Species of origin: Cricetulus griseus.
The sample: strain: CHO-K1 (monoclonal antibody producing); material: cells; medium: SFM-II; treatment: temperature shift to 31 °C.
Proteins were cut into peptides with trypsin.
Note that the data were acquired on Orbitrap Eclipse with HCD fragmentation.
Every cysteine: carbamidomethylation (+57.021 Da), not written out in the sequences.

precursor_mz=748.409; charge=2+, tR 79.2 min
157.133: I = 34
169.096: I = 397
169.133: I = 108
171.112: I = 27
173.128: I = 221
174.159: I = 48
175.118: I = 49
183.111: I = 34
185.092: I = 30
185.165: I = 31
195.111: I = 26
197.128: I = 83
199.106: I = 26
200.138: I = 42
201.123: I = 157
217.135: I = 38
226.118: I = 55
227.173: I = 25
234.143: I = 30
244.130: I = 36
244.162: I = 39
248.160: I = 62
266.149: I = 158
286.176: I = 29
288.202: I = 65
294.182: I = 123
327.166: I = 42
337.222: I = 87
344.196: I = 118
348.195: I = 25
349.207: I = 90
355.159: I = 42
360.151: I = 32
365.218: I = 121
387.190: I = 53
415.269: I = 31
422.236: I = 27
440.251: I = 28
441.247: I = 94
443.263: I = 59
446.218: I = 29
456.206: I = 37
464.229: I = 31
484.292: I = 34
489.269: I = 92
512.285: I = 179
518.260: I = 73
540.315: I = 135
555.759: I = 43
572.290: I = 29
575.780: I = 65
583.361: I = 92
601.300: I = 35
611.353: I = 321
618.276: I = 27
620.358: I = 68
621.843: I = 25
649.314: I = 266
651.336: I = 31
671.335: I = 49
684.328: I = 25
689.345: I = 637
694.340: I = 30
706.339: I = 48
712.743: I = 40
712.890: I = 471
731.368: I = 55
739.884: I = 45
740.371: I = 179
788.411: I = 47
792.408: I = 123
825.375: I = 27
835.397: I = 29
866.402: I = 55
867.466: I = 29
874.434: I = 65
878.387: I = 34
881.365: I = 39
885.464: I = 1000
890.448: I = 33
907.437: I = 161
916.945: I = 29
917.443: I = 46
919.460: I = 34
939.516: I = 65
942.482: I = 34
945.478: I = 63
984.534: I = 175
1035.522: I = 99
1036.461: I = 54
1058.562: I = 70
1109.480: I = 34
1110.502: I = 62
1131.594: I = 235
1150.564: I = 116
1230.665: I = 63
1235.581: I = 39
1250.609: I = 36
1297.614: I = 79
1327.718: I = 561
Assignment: APPVFVPVPQETSK, 0.99
Mods: none; Molecular formula: C70H110N16O20; Calculated monoisotopic mass: 1494.8082 Da; Explained intensity: 59%; Bond coverage: 10 of 13; Precursor neutral mass: 1494.803 Da; Stretches of unproven order: P9-Q10, E11-T12, S13-K14
Marked peaks: 169.096 = b2, 169.133 = PV-CO internal, 195.111 = PP internal, 197.128 = PV internal, 226.118 = PQ internal, 234.143 = y2, 266.149 = b3, 294.182 = PPV internal, 337.222 = a4, 344.196 = PVF internal, 355.159 = PQE internal, 365.218 = b4, 422.236 = PVPQ internal, 441.247 = PPVF internal, 443.263 = PVFV internal, 446.218 = y4-H2O, 456.206 = PQET internal, 464.229 = y4, 484.292 = a5, 512.285 = b5, 540.315 = PPVFV internal, 583.361 = a6, 611.353 = b6, 671.335 = y6-H2O, 689.345 = y6, 712.890 = y13^2+, 788.411 = y7, 885.464 = y8, 984.534 = y9, 1131.594 = y10, 1230.665 = y11, 1327.718 = y12